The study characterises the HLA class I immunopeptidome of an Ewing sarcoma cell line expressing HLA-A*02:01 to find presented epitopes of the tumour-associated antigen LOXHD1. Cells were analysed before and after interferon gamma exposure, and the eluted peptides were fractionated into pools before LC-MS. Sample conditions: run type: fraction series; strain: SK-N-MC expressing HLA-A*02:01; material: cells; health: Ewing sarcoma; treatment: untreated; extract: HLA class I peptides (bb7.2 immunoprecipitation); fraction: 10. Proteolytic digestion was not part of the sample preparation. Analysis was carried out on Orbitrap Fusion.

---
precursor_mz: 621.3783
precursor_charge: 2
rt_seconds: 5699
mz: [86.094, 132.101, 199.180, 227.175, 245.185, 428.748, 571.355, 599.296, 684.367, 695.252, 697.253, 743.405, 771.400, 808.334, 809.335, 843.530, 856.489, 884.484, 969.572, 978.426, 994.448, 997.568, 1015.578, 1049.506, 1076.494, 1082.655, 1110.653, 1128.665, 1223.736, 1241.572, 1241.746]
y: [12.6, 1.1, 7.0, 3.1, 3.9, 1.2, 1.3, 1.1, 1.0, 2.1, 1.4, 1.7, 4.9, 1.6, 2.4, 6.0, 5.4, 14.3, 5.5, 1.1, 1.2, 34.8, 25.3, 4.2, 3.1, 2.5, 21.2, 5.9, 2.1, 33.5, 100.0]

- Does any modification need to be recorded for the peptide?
  Negative.

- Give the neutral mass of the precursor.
  That works out to 1240.742 Da: (m/z − 1.00728) × 2.

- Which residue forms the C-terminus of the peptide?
  Leucine or isoleucine, symbol L/I.

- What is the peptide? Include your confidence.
  ILGDERSLLLL, probability 0.99

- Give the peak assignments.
  86.094: imm L/I
132.101: y1
199.180: a2
227.175: b2
245.185: y2
684.367: b6
743.405: a7
771.400: b7
843.530: y7
856.489: a8
884.484: b8
969.572: a9
997.568: b9
1015.578: y9
1082.655: a10
1110.653: b10
1128.665: y10
1241.746: p

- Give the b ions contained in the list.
  b2, b6, b7, b8, b9 and b10.

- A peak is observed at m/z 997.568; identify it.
  The peak at m/z 997.568 is assigned to b9, which represents the first 9 residues (ILGDERSLL), charge 1+.

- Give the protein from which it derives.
  Protein diaphanous homolog 2 (DIAPH2, O60879), residues 250 to 260.

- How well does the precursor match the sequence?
  +2.4 ppm, based on a calculated m/z of 621.3768.